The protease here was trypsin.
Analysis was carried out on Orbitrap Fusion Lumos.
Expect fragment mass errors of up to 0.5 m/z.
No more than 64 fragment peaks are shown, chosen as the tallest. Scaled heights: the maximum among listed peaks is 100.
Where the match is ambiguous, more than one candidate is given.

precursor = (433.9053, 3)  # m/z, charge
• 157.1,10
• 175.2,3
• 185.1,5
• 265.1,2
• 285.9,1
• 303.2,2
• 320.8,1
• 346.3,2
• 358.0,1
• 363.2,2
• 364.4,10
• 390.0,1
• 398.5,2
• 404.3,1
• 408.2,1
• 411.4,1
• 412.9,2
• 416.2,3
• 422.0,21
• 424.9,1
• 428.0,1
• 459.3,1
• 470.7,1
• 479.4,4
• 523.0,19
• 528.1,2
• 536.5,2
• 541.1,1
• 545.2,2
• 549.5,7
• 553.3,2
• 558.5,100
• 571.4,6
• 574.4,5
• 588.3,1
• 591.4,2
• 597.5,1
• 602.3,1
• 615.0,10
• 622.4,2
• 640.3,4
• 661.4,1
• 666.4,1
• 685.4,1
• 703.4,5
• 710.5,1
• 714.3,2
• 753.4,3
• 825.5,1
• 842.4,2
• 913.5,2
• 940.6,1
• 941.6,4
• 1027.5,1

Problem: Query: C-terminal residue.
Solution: R (arginine).

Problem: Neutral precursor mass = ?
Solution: Neutral mass: 1298.694 Da; formula: (m/z − 1.00728) × 3.

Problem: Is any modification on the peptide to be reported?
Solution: No modifications to list.

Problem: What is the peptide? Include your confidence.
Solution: ALASDDRPVTVR
Confidence: 0.99

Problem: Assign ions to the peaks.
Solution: y(10)++ (558.5) | y(7)++ (422.0) | y(9)++ (523.0) | y(6)++ (364.4) | y(11)++ (615.0) | a(2)+ or y(1)-H2O+ (157.1) | y(10)-H2O++ (549.5) | y(5)+ (571.4) | b(2)+ (185.1) | y(8)++ (479.4) | y(1)+ (175.2) | y(7)-H2O++ (412.9) | y(7)+ (842.4)

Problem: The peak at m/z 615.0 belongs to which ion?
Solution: mz=615.0; ion=y(11)++; description=the last 11 residues (LASDDRPVTVR), charge 2+

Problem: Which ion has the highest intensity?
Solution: That's y(10)++ at m/z 558.5, in other words the last 10 residues (ASDDRPVTVR), charge 2+.

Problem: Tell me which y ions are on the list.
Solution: y1, y5, y6, y7, y8, y9, y10 and y11.